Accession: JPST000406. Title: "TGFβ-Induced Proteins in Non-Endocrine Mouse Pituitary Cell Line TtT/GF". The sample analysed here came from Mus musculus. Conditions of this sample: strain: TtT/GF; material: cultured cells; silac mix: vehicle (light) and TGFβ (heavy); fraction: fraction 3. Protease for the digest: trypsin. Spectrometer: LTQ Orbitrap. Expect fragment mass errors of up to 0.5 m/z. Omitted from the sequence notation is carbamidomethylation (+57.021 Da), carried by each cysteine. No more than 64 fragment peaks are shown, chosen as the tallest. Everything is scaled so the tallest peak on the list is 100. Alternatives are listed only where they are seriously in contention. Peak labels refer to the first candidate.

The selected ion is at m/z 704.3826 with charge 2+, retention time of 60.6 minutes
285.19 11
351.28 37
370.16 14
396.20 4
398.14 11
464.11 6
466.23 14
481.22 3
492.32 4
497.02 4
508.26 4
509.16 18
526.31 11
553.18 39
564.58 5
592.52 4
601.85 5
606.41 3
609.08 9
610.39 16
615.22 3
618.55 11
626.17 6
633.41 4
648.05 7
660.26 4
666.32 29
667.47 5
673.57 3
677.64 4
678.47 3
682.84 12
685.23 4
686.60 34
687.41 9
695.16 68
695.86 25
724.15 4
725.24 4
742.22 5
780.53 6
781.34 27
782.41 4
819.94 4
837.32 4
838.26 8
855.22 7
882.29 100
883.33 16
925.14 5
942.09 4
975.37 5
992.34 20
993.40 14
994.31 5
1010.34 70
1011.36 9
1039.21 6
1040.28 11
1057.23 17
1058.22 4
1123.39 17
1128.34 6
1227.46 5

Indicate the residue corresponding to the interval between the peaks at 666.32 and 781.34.
Spacing 115.02 -> aspartate (D), residue mass 115.03.

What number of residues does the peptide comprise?
13 residues in total.

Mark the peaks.
y3 +GLR(+6) (351.28) | y4 +D (466.23) | y5 +S (553.18) | y6 +L (666.32) | y7 +D (781.34) | y8 +T (882.29) | y9 +Q (1010.34) | y10 +L (1123.39) | b3 +IGN (285.19) | b4 +L (398.14) | b5 +Q (526.31) | b7 +TD (742.22) | b8 +L (855.22) | b10 +SD (1057.23) | b12 +GL (1227.46) | y9-H2O (992.34) | b5-H2O (508.26) | b5-NH3 (509.16) | b6-H2O (609.08) | b7-H2O (724.15) | b8-H2O (837.32) | b8-NH3 (838.26) | b10-NH3 (1040.28) | a4 (370.16) | y11-H2O++ or b6-NH3 (610.39) | precursor-H2O++ (695.16) | y6 isotope (667.47) | y7 isotope (782.41) | y8 isotope (883.33) | y9-H2O isotope (993.40) | y9 isotope (1011.36) | b10 isotope (1058.22)

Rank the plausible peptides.
IGNLQTDLSDGLR(+6)
ID confidence: secure
Could also be: none

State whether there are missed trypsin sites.
No.

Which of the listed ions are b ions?
b3, b4, b5, b7, b8, b10 and b12.

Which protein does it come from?
Filamin-B (Flnb, Q80X90), residues 37 to 49.

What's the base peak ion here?
m/z 882.29 is assigned as y8, that is, the last 8 residues (TDLSDGLR), charge 1+.